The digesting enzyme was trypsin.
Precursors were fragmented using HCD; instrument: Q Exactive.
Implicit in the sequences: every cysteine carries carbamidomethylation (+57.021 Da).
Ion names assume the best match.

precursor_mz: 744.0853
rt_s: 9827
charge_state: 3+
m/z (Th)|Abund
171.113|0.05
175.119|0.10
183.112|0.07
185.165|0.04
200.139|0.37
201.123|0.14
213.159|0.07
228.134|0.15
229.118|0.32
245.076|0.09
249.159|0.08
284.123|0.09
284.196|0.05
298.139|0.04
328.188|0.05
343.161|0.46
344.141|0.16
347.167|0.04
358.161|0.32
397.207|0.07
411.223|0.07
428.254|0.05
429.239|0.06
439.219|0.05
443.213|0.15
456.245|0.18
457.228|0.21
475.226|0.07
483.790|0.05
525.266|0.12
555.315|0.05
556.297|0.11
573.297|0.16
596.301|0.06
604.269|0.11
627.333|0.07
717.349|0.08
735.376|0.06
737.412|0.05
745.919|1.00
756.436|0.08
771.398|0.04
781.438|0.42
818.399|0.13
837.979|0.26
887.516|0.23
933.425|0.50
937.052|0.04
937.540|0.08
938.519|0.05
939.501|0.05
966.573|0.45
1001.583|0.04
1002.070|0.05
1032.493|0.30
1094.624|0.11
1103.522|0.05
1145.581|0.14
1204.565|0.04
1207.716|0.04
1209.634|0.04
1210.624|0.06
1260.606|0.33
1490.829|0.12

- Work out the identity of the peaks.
  756.436 -> y7, 966.573 -> y9, 483.790 -> y9(2+), 1094.624 -> y10, 1207.716 -> y11, 1490.829 -> y14, 745.919 -> y14(2+), 781.438 -> y15(2+), 837.979 -> y16(2+), 887.516 -> y17(2+), 937.052 -> y18(2+), 229.118 -> b2, 358.161 -> b3, 457.228 -> b4, 556.297 -> b5, 737.412 -> y14-NH3(2+), 439.219 -> b4-H2O, 201.123 -> a2, 171.113 -> LG internal, 185.165 -> VL-CO internal, 213.159 -> VL internal, 245.076 -> DE internal, 284.123 -> PGE internal, 284.196 -> VLA internal, 328.188 -> EVV internal, 397.207 -> PGEL internal, 443.213 -> DEVV internal, 525.266 -> PGELQ internal

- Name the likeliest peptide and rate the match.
  IDEVVLAPGELQPLGAERPVK
ID confidence: near certain, 99%
Other candidates: none in contention

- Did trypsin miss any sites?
  Missed sites: 0.

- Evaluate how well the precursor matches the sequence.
  Calculated m/z 744.0862 implies an error of -1.3 ppm.